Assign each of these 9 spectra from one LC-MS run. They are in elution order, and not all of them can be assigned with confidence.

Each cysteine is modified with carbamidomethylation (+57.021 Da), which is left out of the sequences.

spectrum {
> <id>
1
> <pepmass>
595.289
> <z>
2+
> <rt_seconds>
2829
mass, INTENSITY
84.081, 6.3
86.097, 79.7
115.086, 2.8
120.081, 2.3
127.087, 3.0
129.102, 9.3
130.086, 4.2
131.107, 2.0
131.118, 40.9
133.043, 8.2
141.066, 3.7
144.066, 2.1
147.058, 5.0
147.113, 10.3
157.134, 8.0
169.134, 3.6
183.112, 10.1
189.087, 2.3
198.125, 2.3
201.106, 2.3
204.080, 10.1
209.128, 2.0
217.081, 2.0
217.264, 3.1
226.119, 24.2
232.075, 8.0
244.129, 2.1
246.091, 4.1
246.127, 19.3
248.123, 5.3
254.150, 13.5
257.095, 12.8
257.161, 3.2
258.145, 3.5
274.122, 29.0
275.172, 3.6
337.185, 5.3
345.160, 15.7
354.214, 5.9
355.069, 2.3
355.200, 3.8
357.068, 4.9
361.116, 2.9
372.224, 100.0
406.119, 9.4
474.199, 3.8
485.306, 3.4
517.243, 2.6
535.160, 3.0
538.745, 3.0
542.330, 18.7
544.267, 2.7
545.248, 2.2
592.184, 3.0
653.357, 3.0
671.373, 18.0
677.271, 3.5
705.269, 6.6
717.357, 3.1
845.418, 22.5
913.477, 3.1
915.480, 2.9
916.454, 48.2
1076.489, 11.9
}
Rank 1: unassigned

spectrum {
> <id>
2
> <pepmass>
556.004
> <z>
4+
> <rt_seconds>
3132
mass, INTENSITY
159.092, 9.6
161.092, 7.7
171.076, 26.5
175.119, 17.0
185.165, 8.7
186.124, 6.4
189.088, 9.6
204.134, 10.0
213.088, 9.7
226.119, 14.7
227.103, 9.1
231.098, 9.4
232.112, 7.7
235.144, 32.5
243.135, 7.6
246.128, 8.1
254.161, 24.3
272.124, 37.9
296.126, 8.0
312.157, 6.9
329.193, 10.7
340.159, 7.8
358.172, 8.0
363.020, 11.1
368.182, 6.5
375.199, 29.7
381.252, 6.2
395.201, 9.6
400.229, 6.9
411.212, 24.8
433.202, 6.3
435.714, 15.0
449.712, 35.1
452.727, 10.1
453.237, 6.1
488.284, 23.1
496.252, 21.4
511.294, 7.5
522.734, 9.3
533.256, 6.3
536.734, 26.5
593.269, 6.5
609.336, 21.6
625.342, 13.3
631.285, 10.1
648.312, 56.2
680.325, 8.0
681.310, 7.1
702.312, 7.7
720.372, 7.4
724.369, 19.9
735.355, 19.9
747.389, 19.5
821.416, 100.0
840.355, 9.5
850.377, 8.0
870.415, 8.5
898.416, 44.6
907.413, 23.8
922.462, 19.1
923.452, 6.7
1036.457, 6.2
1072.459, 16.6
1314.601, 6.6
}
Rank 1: not identified

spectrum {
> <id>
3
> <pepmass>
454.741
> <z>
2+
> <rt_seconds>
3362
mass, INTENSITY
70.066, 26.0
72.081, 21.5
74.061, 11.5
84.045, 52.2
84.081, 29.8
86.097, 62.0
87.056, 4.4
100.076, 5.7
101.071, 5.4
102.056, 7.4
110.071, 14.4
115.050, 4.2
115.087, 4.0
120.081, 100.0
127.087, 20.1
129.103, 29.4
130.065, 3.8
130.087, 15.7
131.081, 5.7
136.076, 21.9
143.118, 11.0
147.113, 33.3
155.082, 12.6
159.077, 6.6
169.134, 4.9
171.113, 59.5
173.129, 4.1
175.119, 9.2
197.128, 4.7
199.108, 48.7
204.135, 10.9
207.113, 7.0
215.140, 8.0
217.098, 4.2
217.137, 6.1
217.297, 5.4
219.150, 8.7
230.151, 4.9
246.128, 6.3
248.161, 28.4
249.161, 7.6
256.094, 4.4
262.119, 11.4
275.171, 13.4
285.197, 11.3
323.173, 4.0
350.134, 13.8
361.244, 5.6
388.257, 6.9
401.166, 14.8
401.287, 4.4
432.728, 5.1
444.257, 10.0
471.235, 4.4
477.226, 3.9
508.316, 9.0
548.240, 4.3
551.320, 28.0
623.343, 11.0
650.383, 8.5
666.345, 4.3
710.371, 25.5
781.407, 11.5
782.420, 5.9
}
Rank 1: [Delta:H(2)C(2)]-TASDFITK
ID confidence: fairly high
Modifications: an acetaldehyde adduct on the N-terminus
Identified fragments:
147.113	y1
248.161	y2
361.244	y3
508.316	y4
623.343	y5
710.371	y6
781.407	y7
199.108	b2
401.166	b4
548.240	b5
129.103	y1-H2O
130.087	y1-NH3
230.151	y2-H2O
100.076	a1
171.113	a2
131.081	int AS-CO
159.077	int AS
197.128	int IT-H2O
215.140	int IT
350.134	int SDF
74.061	immonium T
84.081	immonium K-NH3
86.097	immonium L/I
120.081	immonium F

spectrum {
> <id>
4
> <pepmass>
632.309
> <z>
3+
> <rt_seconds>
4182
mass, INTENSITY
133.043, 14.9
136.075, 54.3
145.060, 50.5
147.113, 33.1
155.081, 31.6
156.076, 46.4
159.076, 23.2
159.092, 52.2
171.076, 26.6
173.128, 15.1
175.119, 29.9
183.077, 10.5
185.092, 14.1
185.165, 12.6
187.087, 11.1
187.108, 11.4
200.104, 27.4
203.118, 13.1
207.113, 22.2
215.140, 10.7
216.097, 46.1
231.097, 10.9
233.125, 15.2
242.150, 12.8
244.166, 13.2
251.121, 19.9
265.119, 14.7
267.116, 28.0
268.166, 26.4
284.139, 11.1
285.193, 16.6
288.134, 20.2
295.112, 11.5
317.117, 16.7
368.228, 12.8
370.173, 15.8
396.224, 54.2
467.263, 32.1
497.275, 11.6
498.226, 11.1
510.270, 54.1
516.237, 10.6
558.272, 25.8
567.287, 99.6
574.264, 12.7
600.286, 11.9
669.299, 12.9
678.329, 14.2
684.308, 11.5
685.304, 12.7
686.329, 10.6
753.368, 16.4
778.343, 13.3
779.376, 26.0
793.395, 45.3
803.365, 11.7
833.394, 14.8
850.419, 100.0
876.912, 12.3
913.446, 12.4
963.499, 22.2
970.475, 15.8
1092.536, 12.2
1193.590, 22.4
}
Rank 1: no confident match

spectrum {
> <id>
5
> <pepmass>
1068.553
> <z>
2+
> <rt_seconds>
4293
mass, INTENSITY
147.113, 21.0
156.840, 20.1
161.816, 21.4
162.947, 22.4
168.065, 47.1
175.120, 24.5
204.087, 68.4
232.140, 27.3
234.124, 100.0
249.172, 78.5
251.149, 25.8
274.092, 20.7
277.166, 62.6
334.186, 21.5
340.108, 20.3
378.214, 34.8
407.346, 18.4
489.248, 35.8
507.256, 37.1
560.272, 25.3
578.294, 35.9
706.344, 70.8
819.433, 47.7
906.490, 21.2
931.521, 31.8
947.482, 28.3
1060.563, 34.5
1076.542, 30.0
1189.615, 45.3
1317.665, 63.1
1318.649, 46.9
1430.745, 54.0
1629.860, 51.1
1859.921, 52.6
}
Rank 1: [Delta:H(2)C(2)]-LHTEAQIQEEGTVVELTGR
ID confidence: fairly high
Modifications: an acetaldehyde adduct on the N-terminus
Identified fragments:
175.120	y1
232.140	y2
931.521	y9
1060.563	y10
1189.615	y11
1317.665	y12
1430.745	y13
1629.860	y15
1859.921	y17
277.166	b2
378.214	b3
507.256	b4
578.294	b5
706.344	b6
819.433	b7
947.482	b8
1076.542	b9
489.248	b4-H2O
560.272	b5-H2O
249.172	a2

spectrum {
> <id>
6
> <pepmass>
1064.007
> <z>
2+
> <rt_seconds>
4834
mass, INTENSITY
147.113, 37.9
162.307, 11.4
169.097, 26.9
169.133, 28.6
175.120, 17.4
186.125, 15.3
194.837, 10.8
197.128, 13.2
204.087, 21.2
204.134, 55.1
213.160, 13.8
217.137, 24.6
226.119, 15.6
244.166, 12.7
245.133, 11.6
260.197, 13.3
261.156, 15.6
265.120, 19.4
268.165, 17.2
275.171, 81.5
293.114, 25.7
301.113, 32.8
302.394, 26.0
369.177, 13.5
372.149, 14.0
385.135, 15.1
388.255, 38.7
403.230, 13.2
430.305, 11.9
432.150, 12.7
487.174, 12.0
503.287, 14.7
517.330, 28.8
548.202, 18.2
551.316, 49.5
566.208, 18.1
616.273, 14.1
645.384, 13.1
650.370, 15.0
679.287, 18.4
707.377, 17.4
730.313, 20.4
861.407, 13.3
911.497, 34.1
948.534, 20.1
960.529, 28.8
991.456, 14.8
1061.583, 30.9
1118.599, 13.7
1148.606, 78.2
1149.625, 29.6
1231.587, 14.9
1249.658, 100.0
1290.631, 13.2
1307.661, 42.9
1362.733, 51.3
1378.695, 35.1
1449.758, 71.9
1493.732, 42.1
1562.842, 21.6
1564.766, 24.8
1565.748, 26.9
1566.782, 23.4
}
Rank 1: DCRMPM[Oxidation]GLSTGIISDSQIK at M+2
ID confidence: very low
Next best: DCRM[Oxidation]PMGLSTGIISDSQIK at M+2 (very low)
Same sequence; the site is what is uncertain.
Identified fragments for the first candidate:
147.113	y1
260.197	y2
388.255	y3
960.529	y9
1061.583	y10
1148.606	y11

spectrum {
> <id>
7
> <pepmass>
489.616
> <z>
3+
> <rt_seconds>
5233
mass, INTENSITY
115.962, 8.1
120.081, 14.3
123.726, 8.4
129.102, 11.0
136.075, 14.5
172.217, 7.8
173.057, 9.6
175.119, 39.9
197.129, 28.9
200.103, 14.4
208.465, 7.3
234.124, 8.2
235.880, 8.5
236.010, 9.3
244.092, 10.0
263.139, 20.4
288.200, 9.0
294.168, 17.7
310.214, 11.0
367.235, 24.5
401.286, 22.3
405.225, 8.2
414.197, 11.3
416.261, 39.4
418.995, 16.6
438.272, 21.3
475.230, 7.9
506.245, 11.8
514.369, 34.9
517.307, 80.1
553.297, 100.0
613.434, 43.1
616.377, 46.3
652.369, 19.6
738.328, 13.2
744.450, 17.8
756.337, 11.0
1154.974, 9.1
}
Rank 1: [Delta:H(2)C(2)]-LGLGADVAQVTGALR
ID confidence: fairly high
Modifications: an acetaldehyde adduct on the N-terminus
Identified fragments:
175.119	y1
288.200	y2
416.261	y4
517.307	y5
616.377	y6
197.129	b2
310.214	b3
367.235	b4
438.272	b5
553.297	b6
652.369	b7
200.103	int AQ
244.092	int GAD
414.197	int DVAQ

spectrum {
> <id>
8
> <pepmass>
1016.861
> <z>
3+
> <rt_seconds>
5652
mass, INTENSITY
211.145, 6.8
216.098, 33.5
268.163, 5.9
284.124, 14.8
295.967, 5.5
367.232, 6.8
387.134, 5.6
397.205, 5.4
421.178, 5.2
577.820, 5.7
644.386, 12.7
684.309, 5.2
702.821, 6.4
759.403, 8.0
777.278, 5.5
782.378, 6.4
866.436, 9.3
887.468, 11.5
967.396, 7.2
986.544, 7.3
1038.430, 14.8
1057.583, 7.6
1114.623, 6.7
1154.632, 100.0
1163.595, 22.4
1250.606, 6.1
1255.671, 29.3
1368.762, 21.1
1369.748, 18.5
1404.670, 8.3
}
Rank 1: not identified

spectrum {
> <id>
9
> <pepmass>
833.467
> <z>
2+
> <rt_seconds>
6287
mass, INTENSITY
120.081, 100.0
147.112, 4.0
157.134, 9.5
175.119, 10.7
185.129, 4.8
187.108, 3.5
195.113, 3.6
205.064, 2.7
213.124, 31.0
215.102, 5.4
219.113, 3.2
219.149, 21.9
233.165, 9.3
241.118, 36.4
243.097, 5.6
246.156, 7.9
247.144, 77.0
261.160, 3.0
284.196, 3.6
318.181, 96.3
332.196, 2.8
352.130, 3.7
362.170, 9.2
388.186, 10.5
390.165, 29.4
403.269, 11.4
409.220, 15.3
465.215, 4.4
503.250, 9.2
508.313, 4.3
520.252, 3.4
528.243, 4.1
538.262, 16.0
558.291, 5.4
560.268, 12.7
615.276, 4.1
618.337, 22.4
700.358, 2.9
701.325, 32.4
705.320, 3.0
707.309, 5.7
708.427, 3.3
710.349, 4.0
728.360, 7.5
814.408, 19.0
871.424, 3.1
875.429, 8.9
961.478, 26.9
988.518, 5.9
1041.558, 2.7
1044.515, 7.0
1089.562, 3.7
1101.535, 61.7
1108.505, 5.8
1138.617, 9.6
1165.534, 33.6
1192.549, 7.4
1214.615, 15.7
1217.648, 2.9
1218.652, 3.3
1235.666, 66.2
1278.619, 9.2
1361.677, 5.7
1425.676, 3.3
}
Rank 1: VFAIPPS[Formyl]FASIFLTK
ID confidence: medium
Next best: VFAIPPSFAS[Formyl]IFLTK (very low)
Same sequence; the site is what is uncertain.
Identified fragments for the first candidate:
147.112	y1
508.313	y4
708.427	y6
1041.558	y9
1138.617	y10
1235.666	y11
618.337	y11++
247.144	b2
318.181	b3
1217.648	y11-H2O
219.149	a2
157.134	int AI-CO
185.129	int AI
195.113	int PP
219.113	int FA
233.165	int IF-CO
261.160	int IF
332.196	int FAI
528.243	int PPS[Formyl]FA
615.276	int PPS[Formyl]FAS
120.081	immonium F
1218.652	y11-H2O isotope

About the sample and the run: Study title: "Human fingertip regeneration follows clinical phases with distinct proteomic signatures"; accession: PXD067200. The sample material stems from Homo sapiens. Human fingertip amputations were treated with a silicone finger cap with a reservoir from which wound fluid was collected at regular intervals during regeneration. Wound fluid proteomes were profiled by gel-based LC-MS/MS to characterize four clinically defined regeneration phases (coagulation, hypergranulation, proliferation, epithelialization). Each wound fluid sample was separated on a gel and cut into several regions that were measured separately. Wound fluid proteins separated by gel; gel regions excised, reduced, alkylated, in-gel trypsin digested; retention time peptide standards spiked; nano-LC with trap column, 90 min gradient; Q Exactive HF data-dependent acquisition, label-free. Experimental condition: material: wound fluid; clinical group: fingertip amputation wound; treatment: silicone finger cap. Proteins were subjected to digestion with trypsin. The instrument was Q Exactive HF.